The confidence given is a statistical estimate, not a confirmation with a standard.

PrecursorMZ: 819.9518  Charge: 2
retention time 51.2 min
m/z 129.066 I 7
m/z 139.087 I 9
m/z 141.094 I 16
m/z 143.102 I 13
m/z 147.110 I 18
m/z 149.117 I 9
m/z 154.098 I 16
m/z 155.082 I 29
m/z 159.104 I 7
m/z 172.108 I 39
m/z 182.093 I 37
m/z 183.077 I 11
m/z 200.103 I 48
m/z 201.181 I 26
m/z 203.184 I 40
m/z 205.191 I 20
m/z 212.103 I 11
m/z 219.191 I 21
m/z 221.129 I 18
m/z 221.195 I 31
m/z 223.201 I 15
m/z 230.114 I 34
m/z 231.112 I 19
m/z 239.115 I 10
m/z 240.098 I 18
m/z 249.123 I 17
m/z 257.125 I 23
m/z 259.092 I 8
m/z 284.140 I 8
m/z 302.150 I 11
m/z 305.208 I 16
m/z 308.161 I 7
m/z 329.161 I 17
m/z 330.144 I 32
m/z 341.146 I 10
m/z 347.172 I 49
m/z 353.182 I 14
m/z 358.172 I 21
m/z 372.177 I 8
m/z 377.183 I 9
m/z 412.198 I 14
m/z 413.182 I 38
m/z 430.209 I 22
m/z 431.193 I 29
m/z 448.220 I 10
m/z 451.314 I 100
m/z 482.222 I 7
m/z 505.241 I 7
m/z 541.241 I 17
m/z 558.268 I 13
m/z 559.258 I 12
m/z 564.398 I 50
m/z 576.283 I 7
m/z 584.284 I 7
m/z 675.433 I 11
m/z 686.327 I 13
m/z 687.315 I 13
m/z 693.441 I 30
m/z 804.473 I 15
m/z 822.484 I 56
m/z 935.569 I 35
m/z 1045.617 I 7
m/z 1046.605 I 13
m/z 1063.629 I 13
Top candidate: QAFTQQIEELK[iTRAQ8plex]
Conf.: 99%
Precursor error: -2.5 ppm; Matched intensity: 65%; Neutral mass: 1637.889 Da
Peak labels:
| m/z | ion |
|---|---|
| 172.108 | a2 |
| 182.093 | b2-H2O |
| 183.077 | b2-NH3 |
| 200.103 | b2 |
| 212.103 | internal TQ-H2O |
| 221.129 | internal FT-CO |
| 230.114 | internal TQ |
| 231.112 | internal FT-H2O |
| 249.123 | internal FT |
| 257.125 | internal QQ |
| 259.092 | internal EE |
| 329.161 | b3-H2O |
| 330.144 | b3-NH3 |
| 347.172 | b3 |
| 358.172 | internal TQQ |
| 372.177 | internal IEE |
| 377.183 | internal FTQ |
| 430.209 | b4-H2O |
| 431.193 | b4-NH3 |
| 448.220 | b4 |
| 451.314 | y1 |
| 505.241 | internal FTQQ |
| 558.268 | b5-H2O |
| 559.258 | b5-NH3 |
| 564.398 | y2 |
| 576.283 | b5 |
| 675.433 | y3-H2O |
| 686.327 | b6-H2O |
| 687.315 | b6-NH3 |
| 693.441 | y3 |
| 804.473 | y4-H2O |
| 822.484 | y4 |
| 935.569 | y5 |
| 1045.617 | y6-H2O |
| 1046.605 | y6-NH3 |
| 1063.629 | y6 |

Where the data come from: The sample comes from Sus scrofa domesticus. The sample: run type: fraction series; strain: Duroc x Landrace x Large White crossbred; material: longissimus dorsi skeletal muscle; multiplexed diets: control (1.31% lysine), lysine deficiency (0.83% lysine), lysine rescue, pooled reference; fraction: 10. Digestion protease: trypsin. The fragmentation method was HCD, and the measurements were made on Orbitrap Fusion.